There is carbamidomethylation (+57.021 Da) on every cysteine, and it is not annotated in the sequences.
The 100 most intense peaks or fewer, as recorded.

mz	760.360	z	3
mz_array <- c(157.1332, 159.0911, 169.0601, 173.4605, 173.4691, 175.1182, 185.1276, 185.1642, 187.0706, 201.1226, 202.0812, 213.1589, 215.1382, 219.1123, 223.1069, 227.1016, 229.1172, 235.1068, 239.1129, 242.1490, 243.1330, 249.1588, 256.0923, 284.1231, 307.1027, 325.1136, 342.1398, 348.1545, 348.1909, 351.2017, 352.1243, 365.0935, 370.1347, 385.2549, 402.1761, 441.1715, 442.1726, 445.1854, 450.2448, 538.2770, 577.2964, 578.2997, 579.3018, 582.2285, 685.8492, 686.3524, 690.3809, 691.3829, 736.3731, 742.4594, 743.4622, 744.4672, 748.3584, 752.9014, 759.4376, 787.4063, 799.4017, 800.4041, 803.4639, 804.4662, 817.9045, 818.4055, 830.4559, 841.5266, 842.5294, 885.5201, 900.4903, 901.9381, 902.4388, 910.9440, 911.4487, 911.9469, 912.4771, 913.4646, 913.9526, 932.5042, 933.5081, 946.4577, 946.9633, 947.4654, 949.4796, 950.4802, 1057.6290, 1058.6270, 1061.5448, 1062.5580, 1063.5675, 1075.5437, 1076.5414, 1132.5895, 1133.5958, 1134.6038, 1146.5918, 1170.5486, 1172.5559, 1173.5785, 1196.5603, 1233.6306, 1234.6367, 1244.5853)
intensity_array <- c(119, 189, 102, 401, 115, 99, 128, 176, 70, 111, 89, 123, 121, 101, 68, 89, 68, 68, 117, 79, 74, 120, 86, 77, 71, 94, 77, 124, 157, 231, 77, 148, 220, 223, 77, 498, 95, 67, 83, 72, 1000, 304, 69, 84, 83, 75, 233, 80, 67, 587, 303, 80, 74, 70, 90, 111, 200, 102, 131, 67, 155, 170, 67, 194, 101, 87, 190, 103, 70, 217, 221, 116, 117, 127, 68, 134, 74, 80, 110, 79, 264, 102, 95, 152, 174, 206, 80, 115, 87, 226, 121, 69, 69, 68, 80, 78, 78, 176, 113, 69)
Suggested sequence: EGSNAWYTHTAEELLPEGFK
Confidence in the match: confident
Modifications: none
Formula: C103H147N25O34
Calculated mass: 2278.0542 Da
Backbone bonds with an ion: 14 of 19
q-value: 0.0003
Residues whose order the peaks leave open: E1-G2, S3-N4, P16-E17, G18-K20
Fragment assignments:
ion	m/z
immonium W	159.0911
b2-H2O	169.0601
b2	187.0706
b3-H2O	256.0923
PEG internal	284.1231
y3	351.2017
b4-H2O	370.1347
YTH internal	402.1761
b5-H2O	441.1715
b5-H2O isotope	442.1726
y5	577.2964
y5 isotope	578.2997
y5 2nd isotope	579.3018
y12^2	685.8492
y12^2 isotope	686.3524
y6	690.3809
y6 isotope	691.3829
y13^2	736.3731
y7	803.4639
y7 isotope	804.4662
y14^2	817.9045
y14^2 isotope	818.4055
y15-H2O^2	901.9381
y15-H2O^2 isotope	902.4388
y15^2	910.9440
y15^2 isotope	911.4487
y15^2 2nd isotope	911.9469
y8	932.5042
y8 isotope	933.5081
y16^2	946.4577
y16^2 isotope	946.9633
y16^2 2nd isotope	947.4654
y9	1061.5448
y10	1132.5895
y10 isotope	1133.5958
y10 2nd isotope	1134.6038
y11	1233.6306
y11 isotope	1234.6367

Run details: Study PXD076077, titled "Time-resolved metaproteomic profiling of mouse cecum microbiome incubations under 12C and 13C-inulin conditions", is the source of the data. Digestion enzyme: trypsin. Instrument: Orbitrap Fusion (fragmentation by HCD).